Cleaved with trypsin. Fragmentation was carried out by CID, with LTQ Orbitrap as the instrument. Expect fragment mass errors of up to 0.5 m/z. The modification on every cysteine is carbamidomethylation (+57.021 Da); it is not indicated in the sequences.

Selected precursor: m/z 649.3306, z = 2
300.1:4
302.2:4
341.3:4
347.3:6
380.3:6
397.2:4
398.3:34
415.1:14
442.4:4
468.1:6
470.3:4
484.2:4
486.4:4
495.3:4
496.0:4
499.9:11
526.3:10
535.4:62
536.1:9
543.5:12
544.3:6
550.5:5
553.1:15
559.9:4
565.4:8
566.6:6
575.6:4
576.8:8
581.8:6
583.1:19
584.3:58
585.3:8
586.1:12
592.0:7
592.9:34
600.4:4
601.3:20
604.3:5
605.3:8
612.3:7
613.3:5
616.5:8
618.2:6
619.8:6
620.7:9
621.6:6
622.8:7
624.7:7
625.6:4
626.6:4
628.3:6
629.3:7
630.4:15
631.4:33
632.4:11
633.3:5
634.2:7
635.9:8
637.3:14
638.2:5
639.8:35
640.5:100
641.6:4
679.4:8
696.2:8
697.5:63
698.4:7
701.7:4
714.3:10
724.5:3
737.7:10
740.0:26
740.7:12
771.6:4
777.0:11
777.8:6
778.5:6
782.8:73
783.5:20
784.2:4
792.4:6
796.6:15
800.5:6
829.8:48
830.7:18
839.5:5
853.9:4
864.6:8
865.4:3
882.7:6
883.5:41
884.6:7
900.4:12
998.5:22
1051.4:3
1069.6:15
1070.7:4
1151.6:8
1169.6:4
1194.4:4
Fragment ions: 341.3 [y3]; 398.3 [y4]; 584.3 [y5]; 697.5 [y6]; 796.6 [y7]; 883.5 [y8]; 998.5 [y9]; 499.9 [y9(2+)]; 1069.6 [y10]; 535.4 [y10(2+)]; 592.9 [y11(2+)]; 415.1 [b4]; 601.3 [b6]; 714.3 [b7]; 900.4 [b8]; 1151.6 [b11]; 380.3 [y4-H2O]; 679.4 [y6-H2O]; 778.5 [y7-H2O]; 397.2 [b4-H2O]; 484.2 [b5-H2O]; 640.5 [precursor-H2O(2+)]; 585.3 [y5 13C]; 698.4 [y6 13C]; 884.6 [y8 13C]; 1070.7 [y10 13C]
Match: LN[+0.9840]ADSVLWGGHK (confidence 99%)
PTMs: deamidation on N2
Molecular formula: C58H88N16O18
Precursor error: +0.3 ppm
Backbone bonds with an ion: 10 of 11
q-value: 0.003
Precursor neutral mass: 1296.647 Da
Order taken from the database: G10-H11